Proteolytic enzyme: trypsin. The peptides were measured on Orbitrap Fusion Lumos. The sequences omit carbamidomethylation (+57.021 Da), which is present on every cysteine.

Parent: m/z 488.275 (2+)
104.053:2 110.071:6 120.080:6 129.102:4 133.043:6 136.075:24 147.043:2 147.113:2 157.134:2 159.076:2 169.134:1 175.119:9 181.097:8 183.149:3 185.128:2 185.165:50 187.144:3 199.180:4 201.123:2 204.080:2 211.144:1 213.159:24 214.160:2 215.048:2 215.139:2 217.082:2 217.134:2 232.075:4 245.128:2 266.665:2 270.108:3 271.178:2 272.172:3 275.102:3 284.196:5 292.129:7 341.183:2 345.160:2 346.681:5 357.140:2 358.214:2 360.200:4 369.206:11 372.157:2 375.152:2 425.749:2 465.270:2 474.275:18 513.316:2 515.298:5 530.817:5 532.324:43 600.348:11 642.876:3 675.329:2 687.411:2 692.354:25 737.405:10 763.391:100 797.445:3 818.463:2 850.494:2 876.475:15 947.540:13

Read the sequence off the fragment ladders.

Given a precursor m/z of 488.275 and a charge of 2+, the neutral mass equals 974.535 Da.

The y ladder begins at 19.018 (water plus a proton) and is read from the C-terminus:
y1 175.119: +156.101 = R
y? 532.324: +357.205 = an unread stretch
y? 692.354: +160.030 = C(+57.02)
y? 763.391: +71.037 = A
y? 876.475: +113.084 = L/I
The whole peptide (MH+) lies 99.07 above the last y ion, matching V

b ladder, read from the N-terminal end, beginning with a proton (1.007):
b2 213.159: +212.152 = a mass that would fit L/I + V
b3 284.196: +71.037 = A

So far the sequence reads VLAC<gap 357.205>R, with masses in place of the unread parts. Read L as L or I.

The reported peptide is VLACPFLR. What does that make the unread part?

Gap 357.205 -> PFL (357.205)
Total: 974.537 Da calculated, 974.535 Da from the precursor.

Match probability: 0.99
Marked peaks: 175.119 y1, 532.324 y4, 266.665 y4^2, 692.354 y5, 346.681 y5^2, 763.391 y6, 876.475 y7, 213.159 b2, 284.196 b3, 271.178 y2-NH3, 515.298 y4-NH3, 675.329 y5-NH3, 185.165 a2, 157.134 LA-CO internal, 185.128 LA internal, 204.080 AC-CO internal, 217.134 PF-CO internal, 232.075 AC internal, 245.128 PF internal, 345.160 LAC internal, 358.214 PFL internal, 120.080 immonium F, 133.043 immonium C(cam)
Apparently also in the isolation window: YQILPLHSQIPR (3+), giving 272.172 y2, 292.129 b2, 513.316 y4, 600.348 y5, 737.405 y6, 850.494 y7, 947.540 y8